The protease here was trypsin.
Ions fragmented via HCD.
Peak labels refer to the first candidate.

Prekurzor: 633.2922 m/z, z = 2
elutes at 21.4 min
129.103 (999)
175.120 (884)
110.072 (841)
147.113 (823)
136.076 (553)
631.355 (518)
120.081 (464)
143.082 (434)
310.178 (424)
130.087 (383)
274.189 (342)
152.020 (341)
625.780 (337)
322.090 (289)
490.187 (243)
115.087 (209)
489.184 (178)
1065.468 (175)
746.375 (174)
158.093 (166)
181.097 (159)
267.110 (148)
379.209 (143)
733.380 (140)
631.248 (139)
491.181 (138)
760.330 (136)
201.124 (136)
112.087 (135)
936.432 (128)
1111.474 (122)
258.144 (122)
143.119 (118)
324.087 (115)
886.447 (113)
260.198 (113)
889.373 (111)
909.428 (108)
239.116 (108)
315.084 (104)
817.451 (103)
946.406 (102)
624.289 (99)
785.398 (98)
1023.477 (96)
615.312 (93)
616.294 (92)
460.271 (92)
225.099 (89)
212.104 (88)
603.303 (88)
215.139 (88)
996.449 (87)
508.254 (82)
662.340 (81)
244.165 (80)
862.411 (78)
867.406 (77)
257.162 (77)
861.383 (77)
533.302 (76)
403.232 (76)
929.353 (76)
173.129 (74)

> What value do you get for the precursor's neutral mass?
Using (m/z − 1.00728) × 2, the mass is 1264.570 Da.

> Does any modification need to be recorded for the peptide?
No, there is none to report.

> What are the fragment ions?
m/z 112.087: imm R-NH3
m/z 136.076: imm Y
m/z 158.093: y(1)-NH3+
m/z 175.120: y(1)+
m/z 225.099: b(2)-H2O+
m/z 403.232: y(3)+
m/z 624.289: parent-H2O++
m/z 746.375: y(6)+
m/z 909.428: y(7)+
m/z 1023.477: y(8)+

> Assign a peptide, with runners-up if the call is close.
1. QNNYDEVVER - 95%
Looks chimeric with: RDEMVEEGFR/2 at m/z 634.29, with y(3)+ 379.209, y(4)+ 508.254, b(6)+ 760.330, y(7)+ 867.406, b(7)+ 889.373, y(8)+ 996.449, y(9)+ 1111.474